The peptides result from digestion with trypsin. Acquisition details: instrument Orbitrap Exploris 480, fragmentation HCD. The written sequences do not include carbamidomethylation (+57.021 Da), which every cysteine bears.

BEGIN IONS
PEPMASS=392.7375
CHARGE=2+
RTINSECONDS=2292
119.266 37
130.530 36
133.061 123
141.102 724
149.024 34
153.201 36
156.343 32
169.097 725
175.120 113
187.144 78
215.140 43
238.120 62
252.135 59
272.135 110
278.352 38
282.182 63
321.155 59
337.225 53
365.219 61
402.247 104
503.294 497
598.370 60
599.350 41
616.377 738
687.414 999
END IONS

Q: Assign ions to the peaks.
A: a2 at 141.102; b2 at 169.097; y1 at 175.120; internal LT-CO at 187.144; internal LT at 215.140; y2-NH3 at 272.135; b3 at 282.182; b4-H2O at 365.219; y3 at 402.247; y4 at 503.294; y5-H2O at 598.370; y5-NH3 at 599.350; y5 at 616.377; y6 at 687.414

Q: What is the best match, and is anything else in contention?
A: PALTINR
Probability correct: 0.99

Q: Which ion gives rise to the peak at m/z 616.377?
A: m/z 616.377 is y5: the last 5 residues (LTINR), charge 1+.

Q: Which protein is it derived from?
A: 3-ketoacyl-CoA thiolase, mitochondrial (ACAA2, P42765), residues 84 to 90.

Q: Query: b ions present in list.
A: b2 and b3.